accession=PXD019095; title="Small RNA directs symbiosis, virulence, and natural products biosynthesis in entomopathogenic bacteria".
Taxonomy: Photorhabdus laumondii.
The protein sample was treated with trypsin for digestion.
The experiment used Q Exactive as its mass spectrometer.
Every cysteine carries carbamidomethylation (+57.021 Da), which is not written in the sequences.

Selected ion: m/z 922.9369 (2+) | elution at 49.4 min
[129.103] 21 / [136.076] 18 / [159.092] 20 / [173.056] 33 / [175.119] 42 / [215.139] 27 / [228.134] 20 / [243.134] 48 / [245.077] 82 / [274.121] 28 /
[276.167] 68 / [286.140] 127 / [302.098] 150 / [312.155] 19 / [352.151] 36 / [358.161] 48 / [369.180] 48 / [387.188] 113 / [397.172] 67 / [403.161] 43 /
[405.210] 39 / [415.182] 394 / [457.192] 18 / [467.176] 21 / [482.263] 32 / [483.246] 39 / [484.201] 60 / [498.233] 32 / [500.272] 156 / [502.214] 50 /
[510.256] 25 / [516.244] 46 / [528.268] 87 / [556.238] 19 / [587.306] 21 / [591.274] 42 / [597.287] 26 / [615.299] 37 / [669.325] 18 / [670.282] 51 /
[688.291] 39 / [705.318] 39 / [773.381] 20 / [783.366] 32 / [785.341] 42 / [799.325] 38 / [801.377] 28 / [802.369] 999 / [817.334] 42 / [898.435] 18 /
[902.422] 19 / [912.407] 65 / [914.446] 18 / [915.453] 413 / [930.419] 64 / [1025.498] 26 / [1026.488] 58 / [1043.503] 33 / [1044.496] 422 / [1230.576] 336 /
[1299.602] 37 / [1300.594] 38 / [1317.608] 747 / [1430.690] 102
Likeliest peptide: IGDEISWELPNGEETR
Assignment confidence: confident
Elemental formula: C79H121N21O30
Theoretical neutral mass: 1843.8588 Da
Intensity explained: 90%
Bond coverage: 12 of 15
Observed mass: 1843.859 Da
Fragment ions:
ion	m/z
immonium W	159.092
int(GD)	173.056
y1	175.119
int(EI-CO)	215.139
int(EI)	243.134
int(DE)	245.077
int(SW)	274.121
y2	276.167
b3	286.140
int(GDE)	302.098
int(DEI)	358.161
a4	387.188
b4-H2O	397.172
int(SWE)	403.161
y3	405.210
b4	415.182
a5	500.272
b5-H2O	510.256
y4-H2O	516.244
b5	528.268
a6	587.306
y5	591.274
b6-H2O	597.287
b6	615.299
y6-NH3	688.291
y6	705.318
a7	773.381
b7-H2O	783.366
y7-NH3	785.341
b7	801.377
y7	802.369
y8-NH3	898.435
a8	902.422
b8-H2O	912.407
y8	915.453
b8	930.419
b9-H2O	1025.498
y9-H2O	1026.488
b9	1043.503
y9	1044.496
y10	1230.576
y11-H2O	1299.602
y11-H2O isotope	1300.594
y11	1317.608
y12	1430.690